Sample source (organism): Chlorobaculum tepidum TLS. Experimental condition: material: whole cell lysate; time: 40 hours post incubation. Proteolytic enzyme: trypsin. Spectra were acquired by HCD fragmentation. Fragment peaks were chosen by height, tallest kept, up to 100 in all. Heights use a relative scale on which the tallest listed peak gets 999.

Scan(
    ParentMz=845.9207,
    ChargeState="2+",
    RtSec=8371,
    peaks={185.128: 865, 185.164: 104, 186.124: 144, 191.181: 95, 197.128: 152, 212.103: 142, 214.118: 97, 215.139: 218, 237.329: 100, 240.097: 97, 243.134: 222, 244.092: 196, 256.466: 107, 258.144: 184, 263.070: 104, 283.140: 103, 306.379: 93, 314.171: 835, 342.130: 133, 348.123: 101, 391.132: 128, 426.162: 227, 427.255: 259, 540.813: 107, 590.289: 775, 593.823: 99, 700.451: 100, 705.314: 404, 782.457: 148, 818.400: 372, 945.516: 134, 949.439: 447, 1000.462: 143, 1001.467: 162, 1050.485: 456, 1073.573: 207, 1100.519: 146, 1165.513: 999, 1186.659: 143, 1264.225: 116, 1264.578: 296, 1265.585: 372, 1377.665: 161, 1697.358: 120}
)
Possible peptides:
- AIELVDTMIDNATER (99%)
Modified residues: none
Chemical formula: C70H119N19O27S
Monoisotopic mass: 1689.8244 Da
Precursor error: +1.5 ppm
Share of listed intensity explained: 64%
Backbone bonds with an ion: 9 of 14
Order taken from the database: A1-I2, N11-R15
Ion assignments:
| m/z | ion |
|---|---|
| 1165.513 | y10 |
| 185.128 | b2 |
| 314.171 | b3 |
| 590.289 | y5 |
| 1050.485 | y9 |
| 949.439 | y8 |
| 705.314 | y6 |
| 1265.585 | y11 M+1 |
| 818.400 | y7 |
| 1264.578 | y11 |
| 427.255 | b4 |
| 243.134 | internal IE |
| 215.139 | internal IE-CO |
| 1377.665 | y12 |
| 348.123 | internal DTM |